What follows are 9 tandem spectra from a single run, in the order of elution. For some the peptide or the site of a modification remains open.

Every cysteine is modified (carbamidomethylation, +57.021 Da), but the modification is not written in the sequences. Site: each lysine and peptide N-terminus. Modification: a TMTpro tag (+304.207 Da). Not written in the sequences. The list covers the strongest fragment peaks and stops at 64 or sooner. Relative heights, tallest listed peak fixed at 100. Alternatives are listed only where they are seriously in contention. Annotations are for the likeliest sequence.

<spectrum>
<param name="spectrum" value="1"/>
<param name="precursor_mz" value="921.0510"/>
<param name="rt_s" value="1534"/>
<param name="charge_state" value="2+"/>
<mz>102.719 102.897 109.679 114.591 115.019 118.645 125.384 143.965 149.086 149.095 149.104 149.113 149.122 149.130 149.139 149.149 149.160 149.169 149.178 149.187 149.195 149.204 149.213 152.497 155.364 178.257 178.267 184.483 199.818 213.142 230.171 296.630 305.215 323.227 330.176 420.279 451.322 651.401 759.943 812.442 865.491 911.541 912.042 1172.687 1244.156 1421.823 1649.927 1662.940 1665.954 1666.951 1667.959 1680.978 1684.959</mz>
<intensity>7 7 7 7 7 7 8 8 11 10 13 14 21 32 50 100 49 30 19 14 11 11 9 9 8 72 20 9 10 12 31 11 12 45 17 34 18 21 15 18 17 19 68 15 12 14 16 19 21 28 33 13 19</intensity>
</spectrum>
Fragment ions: nothing assigned
Best hit: none found

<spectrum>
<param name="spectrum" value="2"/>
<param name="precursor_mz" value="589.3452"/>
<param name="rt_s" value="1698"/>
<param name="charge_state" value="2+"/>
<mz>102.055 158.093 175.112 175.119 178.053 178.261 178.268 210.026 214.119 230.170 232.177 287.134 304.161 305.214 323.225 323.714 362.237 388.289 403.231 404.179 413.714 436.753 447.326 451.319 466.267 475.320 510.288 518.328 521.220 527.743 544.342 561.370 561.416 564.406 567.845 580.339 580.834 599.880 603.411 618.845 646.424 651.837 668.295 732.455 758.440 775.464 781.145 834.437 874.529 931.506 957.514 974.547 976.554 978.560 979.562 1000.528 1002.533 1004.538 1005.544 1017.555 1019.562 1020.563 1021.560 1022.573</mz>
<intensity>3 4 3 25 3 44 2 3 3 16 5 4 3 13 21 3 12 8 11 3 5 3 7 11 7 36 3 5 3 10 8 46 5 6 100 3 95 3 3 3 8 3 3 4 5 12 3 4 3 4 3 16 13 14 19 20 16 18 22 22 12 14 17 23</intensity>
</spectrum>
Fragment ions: nothing assigned
Best hit: none found

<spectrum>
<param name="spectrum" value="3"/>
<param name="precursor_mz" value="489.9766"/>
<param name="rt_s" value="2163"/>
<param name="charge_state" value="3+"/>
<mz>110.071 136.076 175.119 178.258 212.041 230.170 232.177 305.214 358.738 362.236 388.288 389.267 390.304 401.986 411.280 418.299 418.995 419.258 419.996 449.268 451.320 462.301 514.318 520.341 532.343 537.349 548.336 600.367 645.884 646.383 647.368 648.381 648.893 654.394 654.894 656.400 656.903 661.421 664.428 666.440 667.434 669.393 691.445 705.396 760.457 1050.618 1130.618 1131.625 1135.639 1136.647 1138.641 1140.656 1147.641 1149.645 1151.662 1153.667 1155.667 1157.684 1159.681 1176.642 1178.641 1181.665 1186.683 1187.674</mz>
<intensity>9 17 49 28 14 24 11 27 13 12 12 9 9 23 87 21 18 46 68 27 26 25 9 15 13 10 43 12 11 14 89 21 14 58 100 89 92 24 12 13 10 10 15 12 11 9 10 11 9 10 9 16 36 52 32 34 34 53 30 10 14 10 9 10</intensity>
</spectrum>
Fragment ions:
y1	175.119
whole tag	305.214
y4++	411.280
b1	419.258
b2	532.343
b3	647.368
y3-NH3	691.445
b4	760.457
Best hit: NLDLTKR (confidence 0.60)

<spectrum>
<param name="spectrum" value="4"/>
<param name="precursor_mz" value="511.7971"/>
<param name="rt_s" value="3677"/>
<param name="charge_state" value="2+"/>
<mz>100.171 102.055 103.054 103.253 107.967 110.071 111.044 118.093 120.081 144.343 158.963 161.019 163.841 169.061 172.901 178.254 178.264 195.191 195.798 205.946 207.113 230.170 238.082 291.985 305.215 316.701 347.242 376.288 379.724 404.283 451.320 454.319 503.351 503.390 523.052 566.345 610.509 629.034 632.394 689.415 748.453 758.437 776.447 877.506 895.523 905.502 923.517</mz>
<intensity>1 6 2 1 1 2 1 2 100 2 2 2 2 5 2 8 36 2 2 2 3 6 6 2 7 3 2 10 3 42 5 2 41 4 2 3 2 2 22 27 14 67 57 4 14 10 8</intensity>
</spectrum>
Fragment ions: nothing assigned
Best hit: none found

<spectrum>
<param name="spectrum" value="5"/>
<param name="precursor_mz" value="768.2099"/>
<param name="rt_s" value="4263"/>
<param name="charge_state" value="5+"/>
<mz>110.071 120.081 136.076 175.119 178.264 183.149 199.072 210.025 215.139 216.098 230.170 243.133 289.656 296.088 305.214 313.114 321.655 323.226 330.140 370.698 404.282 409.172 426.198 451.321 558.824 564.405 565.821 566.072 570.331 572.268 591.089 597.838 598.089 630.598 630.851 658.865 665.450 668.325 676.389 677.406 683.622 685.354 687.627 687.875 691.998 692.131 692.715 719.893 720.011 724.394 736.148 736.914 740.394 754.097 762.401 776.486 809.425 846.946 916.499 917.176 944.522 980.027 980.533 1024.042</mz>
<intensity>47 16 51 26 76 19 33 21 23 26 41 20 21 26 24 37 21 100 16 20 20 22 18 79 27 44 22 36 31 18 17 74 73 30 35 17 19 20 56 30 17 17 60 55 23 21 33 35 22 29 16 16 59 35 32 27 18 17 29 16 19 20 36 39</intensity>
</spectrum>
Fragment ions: nothing assigned
Best hit: no peptide assigned

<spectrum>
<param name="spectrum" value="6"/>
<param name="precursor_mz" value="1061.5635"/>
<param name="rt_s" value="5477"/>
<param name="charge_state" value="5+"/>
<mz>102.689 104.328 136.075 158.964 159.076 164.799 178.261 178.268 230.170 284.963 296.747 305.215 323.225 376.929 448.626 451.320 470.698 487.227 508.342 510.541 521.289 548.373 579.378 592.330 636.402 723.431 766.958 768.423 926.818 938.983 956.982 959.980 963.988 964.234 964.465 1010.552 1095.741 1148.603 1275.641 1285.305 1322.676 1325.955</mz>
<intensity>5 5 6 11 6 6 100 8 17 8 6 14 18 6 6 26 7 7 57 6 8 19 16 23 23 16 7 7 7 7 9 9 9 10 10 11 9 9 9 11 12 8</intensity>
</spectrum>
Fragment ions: nothing assigned
Best hit: no confident match

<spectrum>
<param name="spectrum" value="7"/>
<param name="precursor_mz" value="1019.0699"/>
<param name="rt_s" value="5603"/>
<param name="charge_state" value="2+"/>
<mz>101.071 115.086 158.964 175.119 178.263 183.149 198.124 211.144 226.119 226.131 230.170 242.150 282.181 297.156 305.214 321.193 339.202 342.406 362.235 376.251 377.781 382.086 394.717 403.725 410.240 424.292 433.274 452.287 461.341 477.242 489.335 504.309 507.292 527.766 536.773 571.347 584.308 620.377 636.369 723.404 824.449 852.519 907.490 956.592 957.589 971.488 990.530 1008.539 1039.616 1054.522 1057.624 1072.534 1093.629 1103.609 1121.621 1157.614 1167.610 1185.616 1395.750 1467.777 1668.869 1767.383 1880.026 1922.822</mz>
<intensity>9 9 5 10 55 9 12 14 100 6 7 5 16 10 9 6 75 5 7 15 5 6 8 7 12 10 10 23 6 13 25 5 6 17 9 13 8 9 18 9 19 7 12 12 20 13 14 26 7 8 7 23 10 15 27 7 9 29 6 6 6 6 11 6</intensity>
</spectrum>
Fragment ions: nothing assigned
Best hit: unidentified

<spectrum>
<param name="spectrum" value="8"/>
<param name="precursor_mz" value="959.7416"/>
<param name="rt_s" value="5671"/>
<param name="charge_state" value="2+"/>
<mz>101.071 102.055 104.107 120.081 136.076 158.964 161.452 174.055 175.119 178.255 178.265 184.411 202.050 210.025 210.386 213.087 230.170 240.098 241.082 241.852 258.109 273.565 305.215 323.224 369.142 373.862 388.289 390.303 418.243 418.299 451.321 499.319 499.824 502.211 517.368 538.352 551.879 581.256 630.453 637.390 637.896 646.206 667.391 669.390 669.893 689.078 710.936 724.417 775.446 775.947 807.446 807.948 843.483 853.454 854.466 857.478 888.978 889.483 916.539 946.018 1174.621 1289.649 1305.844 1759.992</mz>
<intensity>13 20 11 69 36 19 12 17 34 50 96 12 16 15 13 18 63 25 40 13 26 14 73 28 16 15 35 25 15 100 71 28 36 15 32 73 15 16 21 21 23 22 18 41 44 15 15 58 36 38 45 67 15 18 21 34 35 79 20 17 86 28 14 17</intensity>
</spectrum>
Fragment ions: nothing assigned
Best hit: no reliable match

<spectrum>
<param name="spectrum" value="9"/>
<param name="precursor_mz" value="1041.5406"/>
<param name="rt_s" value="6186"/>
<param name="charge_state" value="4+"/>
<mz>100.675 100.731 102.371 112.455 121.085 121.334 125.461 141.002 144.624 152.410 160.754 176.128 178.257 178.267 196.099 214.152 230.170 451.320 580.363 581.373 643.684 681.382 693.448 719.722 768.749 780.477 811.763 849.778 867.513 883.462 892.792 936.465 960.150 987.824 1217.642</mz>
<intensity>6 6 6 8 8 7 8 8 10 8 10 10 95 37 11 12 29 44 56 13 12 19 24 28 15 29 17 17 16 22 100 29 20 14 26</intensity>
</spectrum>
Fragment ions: nothing assigned
Best hit: unassigned

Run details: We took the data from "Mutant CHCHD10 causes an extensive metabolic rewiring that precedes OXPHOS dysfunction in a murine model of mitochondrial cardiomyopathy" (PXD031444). Taxon: Mus musculus. Conditions of this sample: material: heart. The enzyme used for digestion was trypsin. Acquisition details: instrument Orbitrap Fusion Lumos, fragmentation HCD.